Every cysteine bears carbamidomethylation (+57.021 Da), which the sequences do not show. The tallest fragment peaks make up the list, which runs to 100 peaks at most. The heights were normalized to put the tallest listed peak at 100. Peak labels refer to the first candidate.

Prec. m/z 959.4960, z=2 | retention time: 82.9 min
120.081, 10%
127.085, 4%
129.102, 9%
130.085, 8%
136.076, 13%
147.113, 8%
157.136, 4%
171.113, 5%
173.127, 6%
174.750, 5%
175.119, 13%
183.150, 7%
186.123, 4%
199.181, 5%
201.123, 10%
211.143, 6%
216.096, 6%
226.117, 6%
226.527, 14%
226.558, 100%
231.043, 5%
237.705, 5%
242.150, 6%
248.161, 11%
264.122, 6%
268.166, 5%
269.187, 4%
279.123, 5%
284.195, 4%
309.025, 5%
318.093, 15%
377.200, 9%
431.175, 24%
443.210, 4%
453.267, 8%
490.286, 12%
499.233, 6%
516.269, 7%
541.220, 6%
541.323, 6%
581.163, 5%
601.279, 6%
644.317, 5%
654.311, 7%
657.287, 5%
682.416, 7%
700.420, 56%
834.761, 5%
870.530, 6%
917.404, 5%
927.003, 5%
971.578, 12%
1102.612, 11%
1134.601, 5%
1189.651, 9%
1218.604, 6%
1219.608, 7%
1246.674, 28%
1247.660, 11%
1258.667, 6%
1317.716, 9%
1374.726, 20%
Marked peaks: 147.113 [y1], 248.161 [y2], 377.200 [y3], 490.286 [y4], 700.420 [y6], 870.530 [y8], 971.578 [y9], 1102.612 [y10], 1189.651 [y11], 1246.674 [y12], 1317.716 [y13], 1374.726 [y14], 201.123 [b2], 431.175 [b4], 601.279 [b6], 129.102 [y1-H2O], 130.085 [y1-NH3], 682.416 [y6-H2O], 654.311 [b7-H2O], 173.127 [a2], 171.113 [int LG], 183.150 [int LP-CO], 211.143 [int LP], 216.096 [int AGS], 242.150 [int LGA], 268.166 [int GLP], 318.093 [int SDD], 453.267 [int PIIE]
Proposed peptides:
- LSDDLGAGSMTGLPIIETK - 99%
Modified residues: none
Calculated mass: 1916.9765 Da
Mass error: +0.5 ppm
Explained intensity: 51%
Bond coverage: 14 of 18
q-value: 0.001
Residues whose order the peaks leave open: L1-S2, G12-L13, P14-I15

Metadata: enzyme=trypsin. MS/MS acquired on Orbitrap Exploris 480.